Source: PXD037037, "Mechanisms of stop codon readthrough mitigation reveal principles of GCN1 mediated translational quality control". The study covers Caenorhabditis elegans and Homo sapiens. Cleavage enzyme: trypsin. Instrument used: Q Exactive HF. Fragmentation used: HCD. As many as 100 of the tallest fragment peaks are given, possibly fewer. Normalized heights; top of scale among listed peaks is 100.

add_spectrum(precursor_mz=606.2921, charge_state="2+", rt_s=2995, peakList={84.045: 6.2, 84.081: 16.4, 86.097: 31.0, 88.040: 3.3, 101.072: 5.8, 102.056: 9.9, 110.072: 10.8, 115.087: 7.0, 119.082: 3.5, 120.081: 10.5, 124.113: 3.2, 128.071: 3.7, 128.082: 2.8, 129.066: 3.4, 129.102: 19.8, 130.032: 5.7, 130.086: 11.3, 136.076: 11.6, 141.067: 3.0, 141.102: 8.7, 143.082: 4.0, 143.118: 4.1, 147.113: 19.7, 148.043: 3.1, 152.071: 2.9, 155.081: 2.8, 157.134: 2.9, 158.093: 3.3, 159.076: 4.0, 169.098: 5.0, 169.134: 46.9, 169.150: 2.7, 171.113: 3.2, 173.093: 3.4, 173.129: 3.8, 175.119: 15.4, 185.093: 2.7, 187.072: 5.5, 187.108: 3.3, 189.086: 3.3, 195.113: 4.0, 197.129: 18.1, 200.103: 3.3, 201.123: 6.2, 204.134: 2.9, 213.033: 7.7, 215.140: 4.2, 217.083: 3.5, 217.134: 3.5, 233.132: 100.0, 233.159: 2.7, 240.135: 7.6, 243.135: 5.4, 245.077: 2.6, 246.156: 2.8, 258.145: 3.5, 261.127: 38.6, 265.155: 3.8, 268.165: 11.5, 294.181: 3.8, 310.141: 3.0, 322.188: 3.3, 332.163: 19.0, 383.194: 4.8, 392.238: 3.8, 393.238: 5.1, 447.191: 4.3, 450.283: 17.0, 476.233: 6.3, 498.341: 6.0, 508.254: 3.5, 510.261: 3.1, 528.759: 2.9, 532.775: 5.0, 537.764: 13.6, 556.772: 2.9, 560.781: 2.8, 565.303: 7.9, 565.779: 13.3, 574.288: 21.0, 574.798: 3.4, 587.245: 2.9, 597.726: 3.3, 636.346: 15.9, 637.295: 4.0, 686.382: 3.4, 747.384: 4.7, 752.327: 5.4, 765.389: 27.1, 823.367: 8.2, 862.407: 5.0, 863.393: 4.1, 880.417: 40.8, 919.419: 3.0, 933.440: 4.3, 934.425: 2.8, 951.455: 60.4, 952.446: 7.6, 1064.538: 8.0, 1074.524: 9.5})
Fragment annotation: 84.045 [imm(E-H2O)], 84.081 [imm(K-NH3)], 86.097 [imm(L/I)], 88.040 [imm(D)], 102.056 [imm(E)], 120.081 [imm(F)], 129.102 [y1-H2O], 130.086 [y1-NH3], 147.113 [y1], 159.076 [int. AD-CO], 187.072 [int. AD], 197.129 [b2-CH4SO], 217.083 [int. DE-CO], 233.132 [a2], 245.077 [int. DE], 261.127 [b2], 268.165 [b3-CH4SO], 294.181 [y2], 332.163 [b3], 383.194 [y6^2], 447.191 [b4], 450.283 [y3], 476.233 [y8^2], 532.775 [y9^2], 574.288 [p-CH4SO^2], 636.346 [y5], 747.384 [y6-H2O], 765.389 [y6], 862.407 [y7-H2O], 863.393 [y7-NH3], 880.417 [y7], 933.440 [y8-H2O], 934.425 [y8-NH3], 951.455 [y8], 1064.538 [y9]
Best hit: M[Oxidation]LADEADRFK
Match probability: 0.99
Alternatives: -
Chemical formula: C51H82N14O18S; Backbone bonds with an ion: 8 of 9; Protein: Protein containing ALS2cr12 (ALS2CR12) signature (B0507.8, Q22882); Location: 49-58; Observed mass: 1210.570 Da; Residues whose order the peaks leave open: A6-D7